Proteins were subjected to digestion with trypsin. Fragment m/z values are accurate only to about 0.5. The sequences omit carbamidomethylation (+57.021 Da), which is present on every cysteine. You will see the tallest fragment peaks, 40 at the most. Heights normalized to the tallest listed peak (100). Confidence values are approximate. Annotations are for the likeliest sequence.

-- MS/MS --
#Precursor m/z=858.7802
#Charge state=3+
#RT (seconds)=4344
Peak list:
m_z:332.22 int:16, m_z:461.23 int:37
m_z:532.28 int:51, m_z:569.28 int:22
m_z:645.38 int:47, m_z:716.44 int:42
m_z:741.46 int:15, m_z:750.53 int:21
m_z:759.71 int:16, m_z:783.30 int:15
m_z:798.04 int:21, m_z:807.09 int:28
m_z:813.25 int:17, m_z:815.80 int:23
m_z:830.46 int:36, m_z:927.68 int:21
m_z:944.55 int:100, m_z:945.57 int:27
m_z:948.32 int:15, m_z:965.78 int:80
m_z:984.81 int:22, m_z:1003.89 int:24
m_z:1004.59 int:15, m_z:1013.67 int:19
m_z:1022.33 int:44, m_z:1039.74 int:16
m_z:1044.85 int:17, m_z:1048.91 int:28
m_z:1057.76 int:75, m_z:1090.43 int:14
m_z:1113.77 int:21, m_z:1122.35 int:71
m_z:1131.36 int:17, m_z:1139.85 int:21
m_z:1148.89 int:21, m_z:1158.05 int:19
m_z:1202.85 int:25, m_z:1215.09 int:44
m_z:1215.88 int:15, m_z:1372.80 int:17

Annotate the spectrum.
332.22 is y3 | 461.23 is y4 | 532.28 is y5 | 645.38 is y6 | 716.44 is y7 | 830.46 is y8 | 944.55 is y9 | 1372.80 is y13 | 1003.89 is y20++ | 569.28 is b5 | 759.71 is b15++ | 815.80 is b16++ | 965.78 is b19++ | 1022.33 is b20++ | 1057.76 is b21++ | 1122.35 is b22++ | 1158.05 is b23++ | 1215.09 is b24++ | 750.53 is b15-H2O++ | 807.09 is b16-H2O++ | 945.57 is y9 13C

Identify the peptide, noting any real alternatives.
{"KVELVGSSTTSIEDAINNALAEANK": "very strong"}

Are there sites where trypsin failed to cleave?
1 (after K1).

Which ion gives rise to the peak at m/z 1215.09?
m/z 1215.09 corresponds to b24++, i.e. the first 24 residues (KVELVGSSTTSIEDAINNALAEAN), charge 2+.